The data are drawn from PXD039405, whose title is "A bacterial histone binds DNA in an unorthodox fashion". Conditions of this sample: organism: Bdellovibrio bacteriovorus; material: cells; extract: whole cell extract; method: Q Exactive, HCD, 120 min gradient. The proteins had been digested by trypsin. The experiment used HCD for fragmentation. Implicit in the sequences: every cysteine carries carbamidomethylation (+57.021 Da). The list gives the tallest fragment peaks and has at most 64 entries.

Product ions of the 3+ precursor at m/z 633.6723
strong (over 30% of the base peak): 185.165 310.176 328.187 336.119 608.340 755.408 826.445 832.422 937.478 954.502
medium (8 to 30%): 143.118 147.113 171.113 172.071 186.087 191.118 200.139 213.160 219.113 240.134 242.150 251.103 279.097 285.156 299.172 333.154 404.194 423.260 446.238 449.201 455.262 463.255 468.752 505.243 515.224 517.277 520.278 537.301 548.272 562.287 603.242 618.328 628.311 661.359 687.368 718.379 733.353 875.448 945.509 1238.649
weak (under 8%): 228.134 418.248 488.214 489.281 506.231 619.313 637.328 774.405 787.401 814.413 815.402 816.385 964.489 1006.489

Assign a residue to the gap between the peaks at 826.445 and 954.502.
Between the peaks lies a gap of 128.057, matching glutamine (Q), for which the residue mass is 128.059.

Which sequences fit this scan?
1) IVDYGLGNIQAFANLYK - very high

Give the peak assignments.
y(1): 147.113
y(2): 310.176
y(3): 423.260
y(4): 537.301
y(5): 608.340
y(6): 755.408
y(7): 826.445
y(8): 954.502
y(11): 1238.649
b(2): 213.160
b(3): 328.187
b(5): 548.272
b(6): 661.359
b(7): 718.379
b(8): 832.422
b(9): 945.509
y(4)-NH3: 520.278
y(8)-NH3: 937.478
b(8)-H2O: 814.413
a(2): 185.165
GL-CO internal: 143.118
GL internal: 171.113
GN internal: 172.071
AN internal: 186.087
AF-CO internal: 191.118
NI-CO internal: 200.139
AF internal: 219.113
NI internal: 228.134
IQ internal: 242.150
DY-CO internal: 251.103
DY internal: 279.097
LGN internal: 285.156
ANL internal: 299.172
FAN internal: 333.154
DYG internal: 336.119
AFAN internal: 404.194
FANL internal: 446.238
DYGL internal: 449.201

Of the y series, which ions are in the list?
y1, y2, y3, y4, y5, y6, y7, y8 and y11.

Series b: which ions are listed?
b2, b3, b5, b6, b7, b8 and b9.